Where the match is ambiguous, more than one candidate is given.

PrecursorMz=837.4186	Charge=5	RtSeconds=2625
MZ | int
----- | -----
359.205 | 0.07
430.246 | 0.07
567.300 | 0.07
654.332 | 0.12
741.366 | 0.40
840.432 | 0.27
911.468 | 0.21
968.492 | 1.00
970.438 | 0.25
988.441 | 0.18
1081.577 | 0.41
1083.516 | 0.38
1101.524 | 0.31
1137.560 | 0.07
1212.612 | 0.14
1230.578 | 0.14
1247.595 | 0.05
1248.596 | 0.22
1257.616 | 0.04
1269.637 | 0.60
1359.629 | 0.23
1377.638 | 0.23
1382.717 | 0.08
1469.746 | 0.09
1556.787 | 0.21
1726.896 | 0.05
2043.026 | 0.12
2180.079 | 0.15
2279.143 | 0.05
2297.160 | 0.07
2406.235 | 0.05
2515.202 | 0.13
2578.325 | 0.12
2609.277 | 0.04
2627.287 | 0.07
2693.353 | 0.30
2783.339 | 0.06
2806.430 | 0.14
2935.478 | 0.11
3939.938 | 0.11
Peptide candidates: {"EIEAMREELFEIDTALLHGVC[Carbamidomethyl]GISSLGMIGAVSSHASPR": 0.99}
Neutral mass: 4182.057 Da
Fragment assignments:
y3+ 359.205
y4+ 430.246
y5+ 567.300
y6+ 654.332
y7+ 741.366
y8+ 840.432
y9+ 911.468
y10+ 968.492
b8-H2O+ 970.438
b8+ 988.441
y11+ 1081.577
b9-H2O+ 1083.516
b9+ 1101.524
y12+ 1212.612
b10-H2O+ 1230.578
b10+ 1248.596
b22++ 1257.616
y13+ 1269.637
b11-H2O+ 1359.629
b11+ 1377.638
y14+ 1382.717
y15+ 1469.746
y16+ 1556.787
y18+ 1726.896
y21+ 2043.026
y22+ 2180.079
b20-H2O+ 2279.143
b20+ 2297.160
y24+ 2406.235
y26+ 2578.325
b23-H2O+ 2609.277
b23+ 2627.287
y27+ 2693.353
b25-H2O+ 2783.339
y28+ 2806.430
y29+ 2935.478

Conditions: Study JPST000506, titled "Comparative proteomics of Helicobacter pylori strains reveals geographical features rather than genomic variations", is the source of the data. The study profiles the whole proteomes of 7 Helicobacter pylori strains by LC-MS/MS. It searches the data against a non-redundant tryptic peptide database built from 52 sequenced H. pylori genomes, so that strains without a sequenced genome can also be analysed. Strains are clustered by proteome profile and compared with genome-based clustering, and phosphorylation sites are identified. The sample: organism: Helicobacter pylori. The protease used was trypsin.